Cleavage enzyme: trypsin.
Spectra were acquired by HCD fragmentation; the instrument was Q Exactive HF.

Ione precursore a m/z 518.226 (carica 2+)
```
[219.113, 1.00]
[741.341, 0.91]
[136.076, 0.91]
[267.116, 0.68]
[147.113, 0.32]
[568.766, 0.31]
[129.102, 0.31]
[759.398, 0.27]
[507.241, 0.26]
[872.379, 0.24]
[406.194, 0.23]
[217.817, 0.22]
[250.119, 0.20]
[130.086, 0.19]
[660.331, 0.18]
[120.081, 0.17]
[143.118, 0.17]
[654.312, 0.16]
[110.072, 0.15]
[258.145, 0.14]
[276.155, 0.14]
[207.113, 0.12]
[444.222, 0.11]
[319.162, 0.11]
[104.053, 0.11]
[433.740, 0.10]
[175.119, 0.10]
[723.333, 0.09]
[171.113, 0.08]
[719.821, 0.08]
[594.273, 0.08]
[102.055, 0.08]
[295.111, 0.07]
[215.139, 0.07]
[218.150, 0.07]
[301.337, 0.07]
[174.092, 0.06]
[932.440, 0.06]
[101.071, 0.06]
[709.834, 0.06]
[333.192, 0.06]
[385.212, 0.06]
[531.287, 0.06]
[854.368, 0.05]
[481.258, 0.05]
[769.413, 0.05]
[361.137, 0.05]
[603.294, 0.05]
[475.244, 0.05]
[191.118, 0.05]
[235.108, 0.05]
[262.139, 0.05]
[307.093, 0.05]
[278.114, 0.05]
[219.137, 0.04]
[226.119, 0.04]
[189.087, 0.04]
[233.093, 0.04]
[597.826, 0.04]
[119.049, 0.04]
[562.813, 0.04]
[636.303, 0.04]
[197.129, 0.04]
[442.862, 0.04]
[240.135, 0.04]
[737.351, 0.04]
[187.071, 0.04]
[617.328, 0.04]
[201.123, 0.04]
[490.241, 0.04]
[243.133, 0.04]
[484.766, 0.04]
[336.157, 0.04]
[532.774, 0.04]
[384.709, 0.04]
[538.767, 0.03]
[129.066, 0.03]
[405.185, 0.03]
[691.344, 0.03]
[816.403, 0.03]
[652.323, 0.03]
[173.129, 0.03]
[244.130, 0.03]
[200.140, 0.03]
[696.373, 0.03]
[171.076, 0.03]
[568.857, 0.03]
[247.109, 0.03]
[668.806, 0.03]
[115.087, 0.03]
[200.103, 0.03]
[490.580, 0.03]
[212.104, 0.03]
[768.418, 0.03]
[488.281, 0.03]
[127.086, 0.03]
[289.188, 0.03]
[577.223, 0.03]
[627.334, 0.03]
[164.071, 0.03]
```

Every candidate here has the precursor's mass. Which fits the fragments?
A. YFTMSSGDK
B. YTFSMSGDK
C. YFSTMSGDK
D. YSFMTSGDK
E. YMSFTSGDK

Answer: E, YMSFTSGDK.

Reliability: confident
Labelled peaks:
ion	m/z
y1	147.113
y2	262.139
y3	319.162
y4	406.194
y5	507.241
y6	654.312
y7	741.341
y8	872.379
b2	295.111
y1-18	129.102
y1-17	130.086
y2-18	244.130
y6-18	636.303
y7-18	723.333
y8-18	854.368
a2	267.116
internal-TS-18	171.076
internal-TS	189.087
internal-SF-28	207.113
internal-SF	235.108
internal-SFT	336.157
internal-TSGD	361.137
imm(M)	104.053
imm(F)	120.081
imm(Y)	136.076